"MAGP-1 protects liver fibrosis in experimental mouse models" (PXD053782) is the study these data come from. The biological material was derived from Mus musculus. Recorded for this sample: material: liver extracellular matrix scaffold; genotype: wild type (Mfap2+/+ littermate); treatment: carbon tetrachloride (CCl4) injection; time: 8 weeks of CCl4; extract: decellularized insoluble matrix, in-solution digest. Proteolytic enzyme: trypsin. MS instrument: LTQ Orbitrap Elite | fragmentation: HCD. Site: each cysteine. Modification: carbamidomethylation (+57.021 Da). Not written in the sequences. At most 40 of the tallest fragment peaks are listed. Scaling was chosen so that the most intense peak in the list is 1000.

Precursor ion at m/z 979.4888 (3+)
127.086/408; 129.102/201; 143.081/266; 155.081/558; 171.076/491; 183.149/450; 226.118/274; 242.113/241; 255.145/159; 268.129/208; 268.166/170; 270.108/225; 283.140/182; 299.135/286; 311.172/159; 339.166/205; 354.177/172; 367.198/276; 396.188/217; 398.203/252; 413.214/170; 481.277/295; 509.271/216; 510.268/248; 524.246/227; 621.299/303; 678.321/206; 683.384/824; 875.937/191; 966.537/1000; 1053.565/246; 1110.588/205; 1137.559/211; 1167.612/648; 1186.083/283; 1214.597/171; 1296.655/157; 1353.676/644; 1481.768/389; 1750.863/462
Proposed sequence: GP(+15.99)AGPIGPP(+15.99)GPAGQPGDKGEGGSP(+15.99)GLP(+15.99)GIAGPR 35%; alternatively GPAGP(+15.99)IGPP(+15.99)GPAGQPGDKGEGGSP(+15.99)GLP(+15.99)GIAGPR 30%
Ions assigned (best match): 127.086 -> internal GP-28, 143.081 -> a2, 155.081 -> internal GP, 171.076 -> b2, 226.118 -> internal QP, 242.113 -> b3, 255.145 -> y2-17, 268.129 -> internal GPP(+15.99), 268.166 -> internal GPI, 270.108 -> internal PGD, 283.140 -> internal GQP, 299.135 -> b4, 339.166 -> internal P(+15.99)AGP, 354.177 -> internal PAGQ, 396.188 -> b5, 398.203 -> internal PGDK, 481.277 -> a6, 509.271 -> b6, 524.246 -> internal P(+15.99)GPAGQ, 683.384 -> y7, 875.937 -> y19^2+, 966.537 -> y10, 1053.565 -> y11, 1110.588 -> y12, 1137.559 -> y25^2+, 1167.612 -> y13, 1186.083 -> y26^2+, 1214.597 -> y27^2+, 1296.655 -> y14, 1353.676 -> y15, 1481.768 -> y16, 1750.863 -> y19